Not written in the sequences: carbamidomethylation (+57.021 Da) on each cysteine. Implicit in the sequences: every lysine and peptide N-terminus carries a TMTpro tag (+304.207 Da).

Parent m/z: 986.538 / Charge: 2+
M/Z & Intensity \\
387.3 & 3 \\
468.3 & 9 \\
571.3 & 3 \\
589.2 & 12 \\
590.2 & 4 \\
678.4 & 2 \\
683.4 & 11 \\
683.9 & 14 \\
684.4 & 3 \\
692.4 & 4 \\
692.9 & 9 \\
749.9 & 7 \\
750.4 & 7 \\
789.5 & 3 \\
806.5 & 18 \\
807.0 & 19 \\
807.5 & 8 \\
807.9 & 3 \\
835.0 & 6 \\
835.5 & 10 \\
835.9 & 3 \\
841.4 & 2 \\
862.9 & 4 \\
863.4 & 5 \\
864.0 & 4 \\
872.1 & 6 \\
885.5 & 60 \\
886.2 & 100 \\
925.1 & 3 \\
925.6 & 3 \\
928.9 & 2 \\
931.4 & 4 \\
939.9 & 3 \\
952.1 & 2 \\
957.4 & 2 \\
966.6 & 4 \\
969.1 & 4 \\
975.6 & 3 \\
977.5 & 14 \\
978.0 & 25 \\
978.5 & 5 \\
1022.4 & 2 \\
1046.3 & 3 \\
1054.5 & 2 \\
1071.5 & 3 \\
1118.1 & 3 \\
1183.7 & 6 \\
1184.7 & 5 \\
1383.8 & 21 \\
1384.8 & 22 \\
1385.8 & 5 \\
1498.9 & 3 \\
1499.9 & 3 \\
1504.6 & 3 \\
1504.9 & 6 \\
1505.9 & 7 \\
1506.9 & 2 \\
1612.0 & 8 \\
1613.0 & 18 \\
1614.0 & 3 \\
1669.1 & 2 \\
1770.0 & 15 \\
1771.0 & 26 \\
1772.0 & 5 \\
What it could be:
1) YPLYTQITVDIGTPS: 0.99
Elemental formula: C85[13C]7H143N17[15N]2O28 | Calculated monoisotopic mass: 1971.0525 Da | Cleavages seen: 9 of 14 | Observed mass: 1971.061 Da | Order taken from the database: P2-L3, T5-I7, T8-V9, P14-S15
Interpreted peaks: b(1) 468.3 | y(6)-H2O 571.3 | y(6) 589.2 | y(6) 13C 590.2 | b(3) 678.4 | y(8) 789.5 | b(4) 841.4 | b(5)-NH3 925.6 | parent-H2O^2 977.5 | b(7) 1183.7 | b(7) 13C 1184.7 | b(9) 1383.8 | b(9) 13C 1384.8 | b(10) 1498.9 | y(14) 1504.9 | b(11) 1612.0 | b(12) 1669.1 | b(13) 1770.0

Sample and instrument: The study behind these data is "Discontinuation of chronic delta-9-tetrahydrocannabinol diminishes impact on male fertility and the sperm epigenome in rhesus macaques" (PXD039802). Sample from Macaca mulatta. Experimental condition: run type: fraction series; material: seminal fluid; mixed conditions: pre-THC, moderate THC, heavy THC and post-discontinuation samples plus pooled reference. Peptides were produced with trypsin as the protease. Instrument for these spectra: Orbitrap Fusion. MS2 resolution: low (0.5 m/z tolerance).